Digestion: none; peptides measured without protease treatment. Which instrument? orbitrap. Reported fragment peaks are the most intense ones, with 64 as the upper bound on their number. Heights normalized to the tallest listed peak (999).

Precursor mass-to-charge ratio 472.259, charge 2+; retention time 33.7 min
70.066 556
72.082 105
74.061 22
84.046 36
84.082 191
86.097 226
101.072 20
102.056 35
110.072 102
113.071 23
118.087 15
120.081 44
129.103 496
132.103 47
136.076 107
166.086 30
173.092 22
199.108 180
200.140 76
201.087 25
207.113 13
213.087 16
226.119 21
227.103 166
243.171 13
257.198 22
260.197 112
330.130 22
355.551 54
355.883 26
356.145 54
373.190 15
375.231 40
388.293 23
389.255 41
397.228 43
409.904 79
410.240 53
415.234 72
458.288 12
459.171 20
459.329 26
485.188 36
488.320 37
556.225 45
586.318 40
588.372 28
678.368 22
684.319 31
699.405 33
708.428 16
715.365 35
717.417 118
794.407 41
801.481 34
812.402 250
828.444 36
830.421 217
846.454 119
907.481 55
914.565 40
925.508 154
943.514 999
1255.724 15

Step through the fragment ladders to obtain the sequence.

Converting the precursor at m/z 472.259 (2+) to neutral mass gives 942.503 Da.

y-ion ladder, read starting at the C-terminus, from H2O plus a proton (19.018):
y1 132.103: +113.085 = L/I
y2 260.197: +128.094 = K
y3 388.293: +128.096 = K
y4 459.329: +71.036 = A
y5 588.372: +129.043 = E
y6 717.417: +129.045 = E
y7 846.454: +129.037 = E
Whole peptide (MH+) minus the last y ion: 97.06 = P

From a start of one proton (1.007), the b ions read from the N-terminal end:
b2 227.103: +226.096 = a gap (could be E + P, in either order)
b3 356.145: +129.042 = E
b4 485.188: +129.043 = E
b5 556.225: +71.037 = A
b6 684.319: +128.094 = K
From the last b ion up to MH+ less water: 241.18 = a gap (could be K + L/I, in either order)

The match is the peptide PEEEAKKL. Its calculated mass is 942.502 Da. Note that the steps do not separate L from I.

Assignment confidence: confident
Ions assigned:
ion	m/z
y1	132.103
y2	260.197
y3	388.293
y4	459.329
y5	588.372
y6	717.417
y7	846.454
b2	227.103
b3	356.145
b4	485.188
b5	556.225
b6	684.319
y2-NH3	243.171
y6-H2O	699.405
y7-H2O	828.444
b7-H2O	794.407
a2	199.108
precursor	943.514
EEA internal	330.130
EEEA internal	459.171
P immonium	70.066
E-H2O immonium	84.046
K-NH3 immonium	84.082
L/I immonium	86.097
E immonium	102.056